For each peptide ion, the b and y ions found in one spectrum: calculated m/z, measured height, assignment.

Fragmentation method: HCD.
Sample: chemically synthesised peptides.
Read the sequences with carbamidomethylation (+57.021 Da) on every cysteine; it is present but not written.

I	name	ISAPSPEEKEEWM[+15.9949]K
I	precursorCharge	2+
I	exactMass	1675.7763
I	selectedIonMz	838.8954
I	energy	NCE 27
mass/charge	INTENSITY	Ion
147.1128	5	y1
201.1234	6	b2
272.1605	4	b3
294.1482	11	y2
369.2133	1	b4
456.2453	4	b5
480.2275	8	y3
609.2701	5	y4
611.2764	36	y9(2+)
654.7925	8	y10(2+)
703.3188	100	y11(2+)
738.3127	5	y5
738.8374	45	y12(2+)
765.8427	2	b13(2+)
782.3534	20	y13(2+)
811.3832	1	b8
866.4077	6	y6
995.4503	4	y7
1068.5208	2	b10
1124.4928	1	y8
1197.5634	6	b11
1221.5457	22	y9
1308.5776	6	y10
1383.6427	5	b12
1405.6304	17	y11
1476.6675	2	y12
END

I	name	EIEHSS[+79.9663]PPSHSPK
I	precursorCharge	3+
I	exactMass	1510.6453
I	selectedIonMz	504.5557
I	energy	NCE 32
mass/charge	INTENSITY	Ion
147.1128	21	y1
243.1339	9	b2
244.1656	33	y2
326.6743	10	y6(2+)
331.1976	25	y3
375.2007	37	y7(2+)
468.2565	20	y4
555.2885	37	y5
570.7453	6	y10(2+)
652.3413	100	y6
749.3940	21	y7
END

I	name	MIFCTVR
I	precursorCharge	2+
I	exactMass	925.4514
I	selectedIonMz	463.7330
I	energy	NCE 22
mass/charge	INTENSITY	Ion
175.1190	1	y1
245.1318	30	b2
341.6707	16	y5(2+)
375.2350	4	y3
392.2002	2	b3
398.2127	4	y6(2+)
535.2657	14	y4
682.3341	100	y5
795.4182	13	y6
END

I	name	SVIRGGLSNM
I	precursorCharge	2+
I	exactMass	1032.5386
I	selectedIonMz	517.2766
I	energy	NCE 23
mass/charge	INTENSITY	Ion
150.0583	93	y1
187.1077	38	b2
264.1013	37	y2
300.1918	7	b3
342.2136	7	b7(2+)
351.1333	21	y3
385.7296	5	b8(2+)
424.2263	8	y8(2+)
456.2929	19	b4
464.2173	4	y4
578.2603	6	y6
683.4199	61	b7
734.3614	19	y7
770.4519	71	b8
847.4454	64	y8
884.4948	100	b9
END

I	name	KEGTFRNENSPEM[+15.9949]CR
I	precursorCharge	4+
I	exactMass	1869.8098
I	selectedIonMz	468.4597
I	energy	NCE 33
mass/charge	INTENSITY	Ion
175.1190	17	y1
241.5961	4	y3(2+)
258.1448	5	b2
315.1663	1	b3
335.1496	35	y2
354.6438	85	y5(2+)
360.1954	5	b6(2+)
388.5195	7	b10(3+)
398.1598	5	y6(2+)
416.2140	5	b4
417.2169	16	b7(2+)
481.7382	64	b8(2+)
482.1850	62	y3
538.7596	100	b9(2+)
566.2400	2	b14(3+)
582.2756	63	b10(2+)
611.2276	40	y4
630.8020	2	b11(2+)
695.3233	4	b12(2+)
708.2803	38	y5
795.3124	2	y6
962.4690	2	b8
END

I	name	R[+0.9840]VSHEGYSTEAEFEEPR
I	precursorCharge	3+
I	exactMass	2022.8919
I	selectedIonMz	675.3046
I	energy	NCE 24
mass/charge	INTENSITY	Ion
175.1190	2	y1
257.1608	4	b2
272.1717	42	y2
339.1663	18	y5(2+)
401.2143	27	y3
403.6876	4	y6(2+)
415.6932	5	b7(2+)
439.2061	9	y7(2+)
459.2092	8	b8(2+)
503.7274	3	y8(2+)
509.7331	6	b9(2+)
530.2569	53	y4
554.2513	7	y9(2+)
574.2543	50	b10(2+)
597.7673	2	y10(2+)
609.7729	37	b11(2+)
667.3158	4	b6
674.2942	36	b12(2+)
677.3253	100	y5
747.8284	6	b13(2+)
806.3679	63	y6
812.3497	3	b14(2+)
830.3792	14	b7
876.8710	2	b15(2+)
877.4050	63	y7
884.3765	5	y15(2+)
917.4112	12	b8
1006.4476	17	y8
1018.4589	7	b9
1107.4952	5	y9
1147.5015	11	b10
1194.5273	2	y10
1218.5386	6	b11
1347.5812	6	b12
END

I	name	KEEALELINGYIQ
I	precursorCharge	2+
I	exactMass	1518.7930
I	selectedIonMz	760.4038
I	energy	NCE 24
mass/charge	INTENSITY	Ion
147.0764	100	y1
260.1605	75	y2
387.1874	2	b3
423.2238	4	y3
458.2245	5	b4
480.2453	6	y4
520.7848	2	b9(2+)
549.2955	16	b10(2+)
571.3086	18	b5
594.2882	21	y5
630.8271	19	b11(2+)
687.3692	11	b12(2+)
700.3512	21	b6
707.3723	14	y6
813.4352	22	b7
820.4564	10	y7
926.5193	33	b8
949.4989	4	y8
1040.5623	9	b9
1062.5830	2	y9
1097.5837	13	b10
1260.6471	47	b11
1262.6627	1	y11
1373.7311	36	b12
END

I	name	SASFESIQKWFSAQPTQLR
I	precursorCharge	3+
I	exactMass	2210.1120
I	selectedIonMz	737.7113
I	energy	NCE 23
mass/charge	INTENSITY	Ion
159.0764	8	b2
175.1190	2	y1
246.1084	5	b3
288.2030	2	y2
307.6847	14	y5(2+)
371.7140	3	y6(2+)
393.1768	1	b4
407.2325	2	y7(2+)
416.2616	1	y3
450.7485	3	y8(2+)
489.7482	2	b9(2+)
517.3093	3	y4
522.2195	5	b5
524.2827	3	y9(2+)
582.7878	7	b10(2+)
609.2515	2	b6
614.3621	100	y5
617.3224	2	y10(2+)
656.3220	9	b11(2+)
681.3699	6	y11(2+)
699.8381	7	b12(2+)
722.3356	3	b7
735.3566	6	b13(2+)
742.4206	20	y6
745.3992	10	y12(2+)
799.3859	14	b14(2+)
801.9412	6	y13(2+)
813.4577	12	y7
845.4572	18	y14(2+)
850.3941	4	b8
900.4897	29	y8
909.9785	14	y15(2+)
978.4891	7	b9
983.5127	7	y16(2+)
1019.0074	2	b18(2+)
1027.0287	11	y17(2+)
1047.5582	9	y9
1164.5684	8	b10
1233.6375	2	y10
1311.6368	7	b11
1398.6688	2	b12
1469.7059	3	b13
1597.7645	3	b14
END

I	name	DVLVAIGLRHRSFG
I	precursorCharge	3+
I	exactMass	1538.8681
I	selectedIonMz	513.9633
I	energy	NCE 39
mass/charge	INTENSITY	Ion
215.1026	30	b2
223.1077	2	y2
328.1867	8	b3
465.2568	5	y8(2+)
466.2408	2	y4
521.7989	8	y9(2+)
557.3174	58	y10(2+)
603.2997	9	y5
606.8516	69	y11(2+)
663.3937	100	y12(2+)
END

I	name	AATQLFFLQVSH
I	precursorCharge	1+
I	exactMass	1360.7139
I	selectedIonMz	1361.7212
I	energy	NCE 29
mass/charge	INTENSITY	Ion
156.0768	33	y1
243.1088	37	y2
470.2358	52	y4
485.2718	70	b5
583.3198	62	y5
632.3402	73	b6
730.3882	77	y6
779.4086	83	b7
877.4567	56	y7
892.4927	100	b8
1020.5513	58	b9
1119.6198	84	b10
END

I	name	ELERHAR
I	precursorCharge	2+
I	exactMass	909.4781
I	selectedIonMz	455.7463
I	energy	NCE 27
mass/charge	INTENSITY	Ion
175.1190	100	y1
243.1339	5	b2
246.1561	21	y2
270.1617	83	y4(2+)
333.1719	4	b5(2+)
334.6830	6	y5(2+)
368.6905	5	b6(2+)
383.2150	46	y3
391.2250	99	y6(2+)
528.2776	19	b4
665.3365	10	b5
736.3737	56	b6
END

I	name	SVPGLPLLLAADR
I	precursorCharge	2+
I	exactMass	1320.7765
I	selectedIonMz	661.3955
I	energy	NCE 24
mass/charge	INTENSITY	Ion
187.1077	3	b2
432.2201	2	y4
434.7662	3	y8(2+)
454.2660	3	b5
545.3042	2	y5
568.3453	100	y11(2+)
868.5251	16	y8
1135.6833	5	y11
END

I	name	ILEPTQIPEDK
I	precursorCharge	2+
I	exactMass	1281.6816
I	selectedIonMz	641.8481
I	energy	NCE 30
mass/charge	INTENSITY	Ion
147.1128	4	y1
227.1754	75	b2
262.1397	15	y2
356.2180	14	b3
391.1823	2	y3
415.7163	2	y7(2+)
464.2427	39	y8(2+)
488.2351	100	y4
528.7640	2	y9(2+)
601.3192	15	y5
682.3770	3	b6
729.3777	7	y6
795.4611	2	b7
830.4254	10	y7
927.4782	97	y8
1056.5208	32	y9
1169.6049	6	y10
END